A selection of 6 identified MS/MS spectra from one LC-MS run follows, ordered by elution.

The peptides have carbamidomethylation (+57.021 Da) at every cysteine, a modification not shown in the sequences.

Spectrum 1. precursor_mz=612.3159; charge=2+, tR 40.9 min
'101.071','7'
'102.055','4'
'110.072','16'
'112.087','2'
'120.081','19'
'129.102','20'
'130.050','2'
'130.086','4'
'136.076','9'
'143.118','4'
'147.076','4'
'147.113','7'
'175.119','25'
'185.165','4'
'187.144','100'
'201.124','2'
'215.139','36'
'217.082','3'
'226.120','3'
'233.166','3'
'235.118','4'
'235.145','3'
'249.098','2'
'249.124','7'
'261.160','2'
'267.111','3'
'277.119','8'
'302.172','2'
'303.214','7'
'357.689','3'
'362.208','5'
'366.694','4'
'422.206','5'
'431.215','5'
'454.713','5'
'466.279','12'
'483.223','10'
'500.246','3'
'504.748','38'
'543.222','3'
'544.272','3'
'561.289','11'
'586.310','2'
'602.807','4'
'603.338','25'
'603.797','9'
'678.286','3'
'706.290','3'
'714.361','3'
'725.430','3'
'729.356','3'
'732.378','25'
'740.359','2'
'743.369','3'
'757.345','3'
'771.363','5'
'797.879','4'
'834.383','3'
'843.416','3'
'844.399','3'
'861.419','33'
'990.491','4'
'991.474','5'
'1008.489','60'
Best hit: TLFEEHYKR picked at isotope +1 - confident, 99%
Measured neutral mass: 1222.617 Da (M+1 peak)
Interpreted peaks:
102.055: imm(E)
110.072: imm(H)
112.087: imm(R-NH3)
120.081: imm(F)
136.076: imm(Y)
175.119: y1
187.144: a2
215.139: b2
233.166: internal-LF-CO
249.098: internal-EH-H2O
249.124: internal-FE-CO
261.160: internal-LF
267.111: internal-EH
277.119: internal-FE
302.172: y4^2
303.214: y2
357.689: y5-H2O^2
362.208: b3
366.694: y5^2
422.206: y6-H2O^2
431.215: y6^2
466.279: y3
504.748: y7^2
543.222: internal-FEEH
561.289: y8^2
586.310: y4-NH3
602.807: p-H2O^2
603.338: y4
729.356: a6
732.378: y5
757.345: b6
843.416: y6-H2O
844.399: y6-NH3
861.419: y6
991.474: y7-NH3
1008.489: y7

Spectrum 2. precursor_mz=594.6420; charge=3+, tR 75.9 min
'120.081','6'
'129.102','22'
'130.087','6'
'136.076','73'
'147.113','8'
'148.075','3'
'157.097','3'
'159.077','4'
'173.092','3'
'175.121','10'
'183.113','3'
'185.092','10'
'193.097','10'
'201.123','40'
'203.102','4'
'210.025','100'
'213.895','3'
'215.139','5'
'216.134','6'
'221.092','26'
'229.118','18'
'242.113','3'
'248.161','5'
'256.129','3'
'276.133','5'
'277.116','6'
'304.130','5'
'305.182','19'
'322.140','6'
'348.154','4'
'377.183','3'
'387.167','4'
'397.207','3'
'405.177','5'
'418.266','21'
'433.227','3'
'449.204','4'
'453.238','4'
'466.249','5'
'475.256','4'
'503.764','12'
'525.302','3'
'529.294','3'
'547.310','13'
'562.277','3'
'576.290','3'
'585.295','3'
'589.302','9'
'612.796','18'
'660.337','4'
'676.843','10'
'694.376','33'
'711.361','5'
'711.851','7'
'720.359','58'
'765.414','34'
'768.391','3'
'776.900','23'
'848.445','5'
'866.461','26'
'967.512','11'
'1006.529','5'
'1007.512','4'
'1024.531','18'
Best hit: DLISKTEEYEELRR picked at isotope +1 - confident, 99%
Measured neutral mass: 1780.904 Da (M+1 peak)
Interpreted peaks:
136.076: imm(Y)
175.121: y1
201.123: a2
229.118: b2
433.227: y6^2
562.277: y8^2
612.796: y9^2
676.843: y10^2
711.361: y11-H2O^2
711.851: y11-NH3^2
720.359: y11^2
768.391: y12-NH3^2
776.900: y12^2

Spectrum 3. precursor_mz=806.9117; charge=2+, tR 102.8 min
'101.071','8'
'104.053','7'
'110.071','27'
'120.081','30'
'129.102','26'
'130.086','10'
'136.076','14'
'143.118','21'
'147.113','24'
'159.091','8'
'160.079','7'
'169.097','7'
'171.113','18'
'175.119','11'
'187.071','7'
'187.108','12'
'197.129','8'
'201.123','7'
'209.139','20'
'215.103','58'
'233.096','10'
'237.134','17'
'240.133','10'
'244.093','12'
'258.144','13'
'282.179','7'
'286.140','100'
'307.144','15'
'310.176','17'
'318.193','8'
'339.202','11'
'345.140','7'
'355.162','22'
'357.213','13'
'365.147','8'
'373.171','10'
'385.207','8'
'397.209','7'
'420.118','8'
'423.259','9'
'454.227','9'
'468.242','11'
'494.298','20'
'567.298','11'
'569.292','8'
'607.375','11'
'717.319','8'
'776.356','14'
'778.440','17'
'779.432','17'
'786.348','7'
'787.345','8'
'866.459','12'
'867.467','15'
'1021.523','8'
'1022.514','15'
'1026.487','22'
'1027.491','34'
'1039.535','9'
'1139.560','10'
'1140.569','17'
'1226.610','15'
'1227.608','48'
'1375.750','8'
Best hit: VDAVSICGSDIALYK picked at isotope +2 - confident, 99%
Measured neutral mass: 1611.809 Da (M+2 peak)
Interpreted peaks:
129.102: y1-H2O
130.086: y1-NH3
136.076: imm(Y)
147.113: y1
187.108: a2
215.103: b2
258.144: a3
286.140: b3
310.176: y2
357.213: a4
373.171: internal-DAVS
385.207: b4
420.118: internal-CGSD
423.259: y3
454.227: b5-H2O
494.298: y4
607.375: y5
866.459: y8
867.467: y8 M+1
1026.487: y9
1027.491: y9 M+1
1139.560: y10
1140.569: y10 M+1
1226.610: y11
1227.608: y11 M+1

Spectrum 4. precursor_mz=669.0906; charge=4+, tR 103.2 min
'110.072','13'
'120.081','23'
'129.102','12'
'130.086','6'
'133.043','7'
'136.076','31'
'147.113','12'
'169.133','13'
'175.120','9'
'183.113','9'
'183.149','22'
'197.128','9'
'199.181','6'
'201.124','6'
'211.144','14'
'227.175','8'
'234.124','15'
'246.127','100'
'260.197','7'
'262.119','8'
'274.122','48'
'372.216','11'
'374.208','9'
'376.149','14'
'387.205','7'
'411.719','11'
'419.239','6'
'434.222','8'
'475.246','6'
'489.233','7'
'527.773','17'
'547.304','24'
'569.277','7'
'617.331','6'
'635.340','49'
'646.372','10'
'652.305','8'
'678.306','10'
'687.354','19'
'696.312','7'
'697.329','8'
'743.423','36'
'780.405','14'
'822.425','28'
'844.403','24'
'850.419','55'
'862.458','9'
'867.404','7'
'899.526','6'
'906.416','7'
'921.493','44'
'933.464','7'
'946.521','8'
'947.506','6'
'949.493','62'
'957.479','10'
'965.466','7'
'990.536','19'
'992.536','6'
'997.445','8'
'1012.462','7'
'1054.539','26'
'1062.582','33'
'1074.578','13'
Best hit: RTFM[+15.9949]GSVSDYVLHHSPVPVLVCR picked at isotope +1 - probable, 90%
Measured neutral mass: 2672.333 Da (M+1 peak)
Interpreted peaks:
110.072: imm(H)
120.081: imm(F)
133.043: imm(C(cam))
136.076: imm(Y)
175.120: y1
372.216: y6^2
434.222: y3
475.246: internal-LHHS
547.304: y4
646.372: y5
678.306: b6-H2O
696.312: b6
743.423: y6
867.404: b15^2
965.466: b17^2
997.445: b9
1054.539: b19-H2O^2

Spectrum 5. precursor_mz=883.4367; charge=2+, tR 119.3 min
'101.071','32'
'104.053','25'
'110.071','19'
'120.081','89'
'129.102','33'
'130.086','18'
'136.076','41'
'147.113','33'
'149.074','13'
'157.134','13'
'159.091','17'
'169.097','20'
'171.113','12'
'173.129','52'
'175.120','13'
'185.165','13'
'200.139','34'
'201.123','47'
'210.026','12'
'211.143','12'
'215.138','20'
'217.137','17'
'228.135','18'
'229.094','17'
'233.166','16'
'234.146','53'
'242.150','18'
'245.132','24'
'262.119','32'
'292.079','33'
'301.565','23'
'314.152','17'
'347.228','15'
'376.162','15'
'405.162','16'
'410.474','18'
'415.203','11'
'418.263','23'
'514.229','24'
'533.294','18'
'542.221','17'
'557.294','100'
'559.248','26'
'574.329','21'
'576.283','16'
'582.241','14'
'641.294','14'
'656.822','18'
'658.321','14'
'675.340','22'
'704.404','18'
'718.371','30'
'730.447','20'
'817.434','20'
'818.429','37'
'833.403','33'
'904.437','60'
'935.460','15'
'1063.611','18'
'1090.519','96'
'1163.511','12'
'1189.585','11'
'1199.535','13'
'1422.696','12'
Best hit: SLFNNVWADNADAISK picked at isotope +1 - confident, 99%
Measured neutral mass: 1764.859 Da (M+1 peak)
Interpreted peaks:
120.081: imm(F)
129.102: y1-H2O
130.086: y1-NH3
147.113: y1
159.091: imm(W)
173.129: a2
201.123: b2
229.094: internal-NN
234.146: y2
262.119: internal-FN
347.228: y3
376.162: internal-FNN
418.263: y4
533.294: y5
559.248: b5-NH3
576.283: b5
658.321: b6-NH3
675.340: b6
718.371: y7
833.403: y8
904.437: y9
1090.519: y10
1189.585: y11

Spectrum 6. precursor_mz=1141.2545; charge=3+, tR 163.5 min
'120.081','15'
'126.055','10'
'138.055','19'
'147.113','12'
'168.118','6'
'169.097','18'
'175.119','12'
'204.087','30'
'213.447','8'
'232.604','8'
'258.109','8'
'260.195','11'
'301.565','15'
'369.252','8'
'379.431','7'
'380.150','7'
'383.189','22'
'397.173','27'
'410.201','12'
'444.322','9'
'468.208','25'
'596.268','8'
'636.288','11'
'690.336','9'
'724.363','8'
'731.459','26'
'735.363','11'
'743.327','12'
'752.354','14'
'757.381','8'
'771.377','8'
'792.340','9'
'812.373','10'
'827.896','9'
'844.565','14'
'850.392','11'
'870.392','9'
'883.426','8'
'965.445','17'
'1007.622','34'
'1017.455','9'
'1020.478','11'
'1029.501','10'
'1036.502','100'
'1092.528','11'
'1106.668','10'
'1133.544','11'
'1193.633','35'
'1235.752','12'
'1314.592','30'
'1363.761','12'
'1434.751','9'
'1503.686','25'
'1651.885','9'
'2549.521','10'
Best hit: LGGGMHGLGQGAPPSDAPAVDTAEQVYISSLALLK picked at isotope +1 - probable, 85%; else LGGGMHGLGQGAPPSDAPAVDTAEQ[+0.9840]VYISSLALLK - unlikely, 5%
Measured neutral mass: 3420.742 Da (M+1 peak)
Interpreted peaks for the first candidate:
147.113: y1
169.097: internal-AP
258.109: internal-EQ
260.195: y2
397.173: internal-PPSD
444.322: y4
468.208: internal-PPSDA
731.459: y7
752.354: b17^2
827.896: b19-NH3^2
844.565: y8
965.445: b11
1007.622: y9
1020.478: b23-H2O^2
1029.501: b23^2
1036.502: b12
1106.668: y10
1133.544: b13
1363.761: y12
1434.751: y29^2
1503.686: b17

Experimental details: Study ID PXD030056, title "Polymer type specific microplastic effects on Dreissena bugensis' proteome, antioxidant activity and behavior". Sample from Dreissena rostriformis bugensis. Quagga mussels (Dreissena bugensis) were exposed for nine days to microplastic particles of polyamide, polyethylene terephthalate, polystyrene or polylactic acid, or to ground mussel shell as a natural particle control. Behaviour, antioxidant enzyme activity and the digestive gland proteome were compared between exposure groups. Experimental condition: material: digestive gland. Proteins were cut into peptides with trypsin. The data come from Q Exactive HF-X.